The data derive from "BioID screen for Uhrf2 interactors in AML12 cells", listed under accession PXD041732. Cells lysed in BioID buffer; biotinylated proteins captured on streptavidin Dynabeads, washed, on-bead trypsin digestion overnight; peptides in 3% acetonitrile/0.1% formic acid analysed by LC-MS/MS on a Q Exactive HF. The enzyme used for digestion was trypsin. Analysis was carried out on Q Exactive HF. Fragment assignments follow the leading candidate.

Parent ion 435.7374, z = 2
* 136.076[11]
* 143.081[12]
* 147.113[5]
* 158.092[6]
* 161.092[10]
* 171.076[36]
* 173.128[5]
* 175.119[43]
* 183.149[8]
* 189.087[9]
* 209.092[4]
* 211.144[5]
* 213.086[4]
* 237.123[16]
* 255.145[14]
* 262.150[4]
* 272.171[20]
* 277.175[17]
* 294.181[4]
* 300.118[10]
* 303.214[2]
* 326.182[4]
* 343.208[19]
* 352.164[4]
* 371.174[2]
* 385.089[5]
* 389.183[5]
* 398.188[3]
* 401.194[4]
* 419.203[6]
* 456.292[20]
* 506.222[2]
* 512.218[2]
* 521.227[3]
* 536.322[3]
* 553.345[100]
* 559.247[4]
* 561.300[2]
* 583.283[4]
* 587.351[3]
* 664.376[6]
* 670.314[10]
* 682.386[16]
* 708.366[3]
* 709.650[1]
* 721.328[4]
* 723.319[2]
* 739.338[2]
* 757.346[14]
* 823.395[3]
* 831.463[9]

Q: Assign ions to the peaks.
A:
175.119: y(1)
272.171: y(2)
343.208: y(3)
456.292: y(4)
553.345: y(5)
277.175: y(5)++
682.386: y(6)
189.087: b(2)
158.092: y(1)-NH3
255.145: y(2)-NH3
326.182: y(3)-NH3
536.322: y(5)-NH3
664.376: y(6)-H2O
171.076: b(2)-H2O
300.118: b(3)-H2O
161.092: a(2)
183.149: internal PL-CO
211.144: internal PL

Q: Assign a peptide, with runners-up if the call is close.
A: STEPLAPR
Reliability: 99%

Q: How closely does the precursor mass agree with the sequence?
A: The error is -0.5 ppm relative to the theoretical m/z of 435.7376.

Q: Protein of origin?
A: Bromo adjacent homology domain-containing 1 protein (Bahd1, Q497V6), residues 234 to 241.

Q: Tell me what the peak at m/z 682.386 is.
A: The ion y(6) gives the peak at m/z 682.386; it corresponds to the last 6 residues (EPLAPR), charge 1+.

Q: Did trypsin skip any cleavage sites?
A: No missed cleavages.